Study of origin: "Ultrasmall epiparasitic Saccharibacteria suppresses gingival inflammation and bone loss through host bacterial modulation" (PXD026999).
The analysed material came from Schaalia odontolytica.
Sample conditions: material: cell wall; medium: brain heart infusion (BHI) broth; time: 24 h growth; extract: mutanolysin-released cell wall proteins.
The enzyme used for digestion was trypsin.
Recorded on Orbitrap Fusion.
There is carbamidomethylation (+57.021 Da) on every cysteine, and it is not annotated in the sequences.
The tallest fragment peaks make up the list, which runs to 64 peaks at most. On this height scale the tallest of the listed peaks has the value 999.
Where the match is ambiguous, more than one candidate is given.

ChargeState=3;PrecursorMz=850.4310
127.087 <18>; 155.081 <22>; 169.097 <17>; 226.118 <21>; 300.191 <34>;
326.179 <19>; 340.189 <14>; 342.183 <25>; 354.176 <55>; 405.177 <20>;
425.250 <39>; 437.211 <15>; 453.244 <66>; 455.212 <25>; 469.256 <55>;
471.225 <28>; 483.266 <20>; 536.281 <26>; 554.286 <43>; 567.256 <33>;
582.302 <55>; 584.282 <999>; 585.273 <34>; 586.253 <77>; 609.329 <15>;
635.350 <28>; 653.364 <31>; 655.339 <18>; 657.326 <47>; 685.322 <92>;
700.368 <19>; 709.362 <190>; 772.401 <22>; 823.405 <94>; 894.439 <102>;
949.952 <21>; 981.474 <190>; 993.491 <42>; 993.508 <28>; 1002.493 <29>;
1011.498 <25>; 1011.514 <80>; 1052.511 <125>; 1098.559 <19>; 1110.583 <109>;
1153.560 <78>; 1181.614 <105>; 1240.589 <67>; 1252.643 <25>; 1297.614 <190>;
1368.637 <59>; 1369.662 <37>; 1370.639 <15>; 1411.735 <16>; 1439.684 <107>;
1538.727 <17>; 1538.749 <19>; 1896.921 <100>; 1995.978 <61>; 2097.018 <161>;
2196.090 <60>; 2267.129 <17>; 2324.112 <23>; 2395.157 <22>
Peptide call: GPAGAVTVGN(+0.98)SVVAAGSTASANPEAQHK - strong
PTMs: deamidation on N10 | Chemical formula: C106H173N33O40 | Monoisotopic mass: 2548.2518 Da | Intensity explained: 57% | Cleavages seen: 19 of 27 | Order not fixed by the main ion series: G1-P2, G9-V12, P23-E24, A25-K28
Fragment ions: 981.474 y9; 709.362 y6; 1297.614 y13; 2097.018 y22; 1052.511 y10; 1110.583 b13; 1439.684 y15; 1181.614 b14; 894.439 y8; 1896.921 y20; 823.405 y7; 1011.514 b12; 1153.560 y11; 1240.589 y12; 453.244 b6; 1995.978 y21; 2196.090 y23; 1368.637 y14; 354.176 b5; 554.286 b7; 425.250 a6; 300.191 int(VTV); 653.364 b8; 635.350 b8-18; 993.508 b12-18; 536.281 b7-18; 1252.643 b15; 2324.112 y25; 155.081 b2; 2395.157 y26; 226.118 b3; 483.266 y4; 1538.749 y16; 1098.559 y23(2+); 127.087 a2; 169.097 int(PA); 2267.129 y24